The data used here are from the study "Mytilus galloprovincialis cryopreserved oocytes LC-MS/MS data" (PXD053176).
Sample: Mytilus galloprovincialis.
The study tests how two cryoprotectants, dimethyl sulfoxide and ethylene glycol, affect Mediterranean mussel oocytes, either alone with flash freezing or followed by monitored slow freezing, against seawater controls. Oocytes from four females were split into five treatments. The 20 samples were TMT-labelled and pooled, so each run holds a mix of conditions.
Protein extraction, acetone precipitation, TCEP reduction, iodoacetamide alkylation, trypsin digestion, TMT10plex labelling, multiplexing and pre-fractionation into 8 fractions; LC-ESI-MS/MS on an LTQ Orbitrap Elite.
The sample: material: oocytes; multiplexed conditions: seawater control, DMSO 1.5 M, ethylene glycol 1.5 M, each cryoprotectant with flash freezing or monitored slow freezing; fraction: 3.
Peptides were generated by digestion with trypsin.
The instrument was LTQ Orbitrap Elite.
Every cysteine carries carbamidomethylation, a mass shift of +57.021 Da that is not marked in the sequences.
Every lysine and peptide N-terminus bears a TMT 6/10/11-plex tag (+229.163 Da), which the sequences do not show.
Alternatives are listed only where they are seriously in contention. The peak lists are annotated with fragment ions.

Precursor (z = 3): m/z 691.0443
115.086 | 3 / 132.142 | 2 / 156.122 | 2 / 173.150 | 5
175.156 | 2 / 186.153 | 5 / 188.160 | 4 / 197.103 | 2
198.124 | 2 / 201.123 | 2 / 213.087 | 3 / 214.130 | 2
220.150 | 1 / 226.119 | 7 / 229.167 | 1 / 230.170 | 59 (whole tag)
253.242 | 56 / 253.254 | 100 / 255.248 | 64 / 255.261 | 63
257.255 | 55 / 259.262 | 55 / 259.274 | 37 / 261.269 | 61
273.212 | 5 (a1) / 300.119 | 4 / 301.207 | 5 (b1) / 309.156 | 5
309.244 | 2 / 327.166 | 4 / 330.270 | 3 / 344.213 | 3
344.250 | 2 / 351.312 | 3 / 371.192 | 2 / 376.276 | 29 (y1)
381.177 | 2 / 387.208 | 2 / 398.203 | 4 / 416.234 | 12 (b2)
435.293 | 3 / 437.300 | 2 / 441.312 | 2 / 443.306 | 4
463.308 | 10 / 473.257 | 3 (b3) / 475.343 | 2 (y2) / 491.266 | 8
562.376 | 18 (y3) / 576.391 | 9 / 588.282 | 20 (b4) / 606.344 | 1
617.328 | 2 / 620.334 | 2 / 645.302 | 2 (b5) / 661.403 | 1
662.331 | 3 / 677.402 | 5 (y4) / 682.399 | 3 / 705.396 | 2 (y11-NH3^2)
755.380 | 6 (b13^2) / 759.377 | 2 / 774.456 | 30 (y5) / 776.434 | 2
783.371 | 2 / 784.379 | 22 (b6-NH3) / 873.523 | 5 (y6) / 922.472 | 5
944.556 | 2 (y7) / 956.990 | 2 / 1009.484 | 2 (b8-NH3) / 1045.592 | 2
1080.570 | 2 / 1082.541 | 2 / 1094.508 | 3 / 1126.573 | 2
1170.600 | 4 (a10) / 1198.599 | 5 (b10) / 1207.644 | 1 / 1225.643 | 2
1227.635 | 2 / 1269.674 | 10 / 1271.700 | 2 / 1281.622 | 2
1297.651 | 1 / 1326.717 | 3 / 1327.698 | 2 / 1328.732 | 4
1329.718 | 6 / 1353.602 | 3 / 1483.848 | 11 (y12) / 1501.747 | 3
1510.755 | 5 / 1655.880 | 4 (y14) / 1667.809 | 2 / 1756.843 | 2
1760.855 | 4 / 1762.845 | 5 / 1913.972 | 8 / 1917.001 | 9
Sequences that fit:
  ADGN[Deamidated]GRPQTAVPDSVK	almost certain
Formula: C82[13C]8H149N23[15N]2O30
Calculated monoisotopic mass: 2070.1111 Da
Intensity explained: 26%
Bond coverage: 12 of 15
Neutral mass: 2070.111 Da